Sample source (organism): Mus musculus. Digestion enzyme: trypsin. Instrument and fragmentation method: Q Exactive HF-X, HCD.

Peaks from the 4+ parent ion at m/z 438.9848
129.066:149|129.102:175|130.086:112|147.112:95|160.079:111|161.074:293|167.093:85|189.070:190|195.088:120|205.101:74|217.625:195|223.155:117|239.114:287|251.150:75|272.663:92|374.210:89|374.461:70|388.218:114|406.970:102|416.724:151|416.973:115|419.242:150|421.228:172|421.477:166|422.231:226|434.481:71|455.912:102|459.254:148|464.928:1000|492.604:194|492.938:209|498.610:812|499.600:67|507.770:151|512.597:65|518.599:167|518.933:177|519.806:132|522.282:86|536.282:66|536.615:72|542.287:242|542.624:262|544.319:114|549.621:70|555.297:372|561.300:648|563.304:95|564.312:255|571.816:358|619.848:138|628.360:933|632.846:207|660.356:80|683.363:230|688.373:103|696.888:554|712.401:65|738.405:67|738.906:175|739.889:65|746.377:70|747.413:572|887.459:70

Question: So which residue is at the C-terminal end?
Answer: Lysine, symbol K.

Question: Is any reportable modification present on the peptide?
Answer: The answer is no.

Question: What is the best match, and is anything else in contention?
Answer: AGMTHIVREVDRPGSK (secure, 99%)

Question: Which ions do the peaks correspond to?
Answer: 129.066 = b2+, 129.102 = y1-H2O+, 130.086 = y1-NH3+, 147.112 = y1+, 161.074 = internal GM-CO, 189.070 = internal GM, 223.155 = internal HI-CO, 239.114 = internal TH, 251.150 = internal HI, 272.663 = y5++, 374.210 = y13++++, 374.461 = y13++++ M+1, 388.218 = y4+, 406.970 = y14++++, 419.242 = y11+++, 421.228 = y15++++, 421.477 = y15++++ M+1, 434.481 = precursor-H2O++++, 455.912 = b12+++, 464.928 = y12+++, 498.610 = y13+++, 522.282 = y9++, 536.282 = b15+++, 536.615 = b15+++ M+1, 542.287 = y14+++, 542.624 = y14+++ M+1, 544.319 = y5+, 561.300 = y15+++, 563.304 = y10-NH3++, 571.816 = y10++, 619.848 = y11-NH3++, 628.360 = y11++, 683.363 = b12++, 688.373 = y12-NH3++, 696.888 = y12++, 738.405 = y13-H2O++, 738.906 = y13-NH3++, 747.413 = y13++, 887.459 = y8+